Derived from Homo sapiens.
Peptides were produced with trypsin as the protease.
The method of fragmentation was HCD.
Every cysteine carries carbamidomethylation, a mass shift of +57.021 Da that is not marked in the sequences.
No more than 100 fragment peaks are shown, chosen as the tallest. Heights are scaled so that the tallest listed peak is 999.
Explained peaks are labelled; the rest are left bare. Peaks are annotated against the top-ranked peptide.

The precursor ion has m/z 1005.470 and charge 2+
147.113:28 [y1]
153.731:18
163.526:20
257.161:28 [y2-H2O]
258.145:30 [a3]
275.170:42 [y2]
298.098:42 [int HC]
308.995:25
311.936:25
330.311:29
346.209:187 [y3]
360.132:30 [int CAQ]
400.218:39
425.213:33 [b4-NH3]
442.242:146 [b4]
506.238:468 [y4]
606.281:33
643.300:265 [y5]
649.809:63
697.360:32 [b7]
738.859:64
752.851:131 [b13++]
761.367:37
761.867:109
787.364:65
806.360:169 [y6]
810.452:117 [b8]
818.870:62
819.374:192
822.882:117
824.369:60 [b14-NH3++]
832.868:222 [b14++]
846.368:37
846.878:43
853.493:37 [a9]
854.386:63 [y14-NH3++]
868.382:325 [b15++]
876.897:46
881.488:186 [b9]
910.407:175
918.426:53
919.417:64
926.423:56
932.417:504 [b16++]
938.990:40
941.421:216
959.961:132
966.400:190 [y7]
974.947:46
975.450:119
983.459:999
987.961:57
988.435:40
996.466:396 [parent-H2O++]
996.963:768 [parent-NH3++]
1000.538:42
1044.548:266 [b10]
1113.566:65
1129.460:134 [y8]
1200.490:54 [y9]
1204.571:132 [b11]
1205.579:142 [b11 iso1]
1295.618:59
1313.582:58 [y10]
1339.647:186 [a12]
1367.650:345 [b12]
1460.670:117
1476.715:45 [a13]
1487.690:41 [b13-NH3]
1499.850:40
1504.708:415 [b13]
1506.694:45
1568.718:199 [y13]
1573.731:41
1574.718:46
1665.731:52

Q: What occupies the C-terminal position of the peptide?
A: Lysine (K).

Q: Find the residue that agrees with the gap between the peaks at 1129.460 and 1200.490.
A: Here the gap is 71.030, a match for alanine (A) with its residue mass of 71.037.

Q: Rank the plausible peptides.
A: TPSRPSALAYCYHCAQK
Reliability: 99%
Could also be: none

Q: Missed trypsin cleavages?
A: No, none.

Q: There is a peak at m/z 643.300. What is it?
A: The ion y5 gives the peak at m/z 643.300; it corresponds to the last 5 residues (HCAQK), charge 1+.